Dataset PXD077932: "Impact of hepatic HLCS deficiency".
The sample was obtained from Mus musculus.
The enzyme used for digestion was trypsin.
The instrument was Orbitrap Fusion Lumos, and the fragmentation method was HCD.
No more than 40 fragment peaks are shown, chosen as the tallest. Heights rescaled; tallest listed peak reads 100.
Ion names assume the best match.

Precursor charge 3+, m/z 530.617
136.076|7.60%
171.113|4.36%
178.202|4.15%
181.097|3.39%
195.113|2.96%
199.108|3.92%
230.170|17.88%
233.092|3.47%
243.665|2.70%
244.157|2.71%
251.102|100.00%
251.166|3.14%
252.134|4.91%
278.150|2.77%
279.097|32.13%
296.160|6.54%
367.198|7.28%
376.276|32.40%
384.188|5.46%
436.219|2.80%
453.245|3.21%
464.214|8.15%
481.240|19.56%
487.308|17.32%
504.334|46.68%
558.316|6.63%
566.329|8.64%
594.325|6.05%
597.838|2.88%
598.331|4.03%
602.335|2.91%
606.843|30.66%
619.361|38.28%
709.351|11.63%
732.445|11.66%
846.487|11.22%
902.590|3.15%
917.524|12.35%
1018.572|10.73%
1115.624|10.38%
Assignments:
imm Y: 136.076
int(PT-CO): 171.113
int(PT-H2O): 181.097
int(PP): 195.113
int(PT): 199.108
tag ion: 230.170
y(2)-NH3++: 244.157
a(2): 251.102
int(PPT-H2O): 278.150
b(2): 279.097
int(PPT): 296.160
int(PPTA): 367.198
y(1): 376.276
int(PTAN): 384.188
int(PPTAN): 481.240
y(2)-NH3: 487.308
y(2): 504.334
y(8)++: 558.316
int(PPTANL): 594.325
y(9)-H2O++: 597.838
y(9)-NH3++: 598.331
y(3)-NH3: 602.335
y(9)++: 606.843
y(3): 619.361
y(4): 732.445
y(5): 846.487
y(6): 917.524
y(7): 1018.572
y(8): 1115.624
Plausible peptides: {"DYVPPTANLDQK(tmt)": "99%"}
Formula: C68[13C]4H113N16[15N]O23 | Matched intensity: 89% | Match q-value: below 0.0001 | Protein: Staphylococcal nuclease domain-containing protein 1 (Snd1, Q78PY7) | Location: 328-339 | Stretches of unproven order: D1-Y2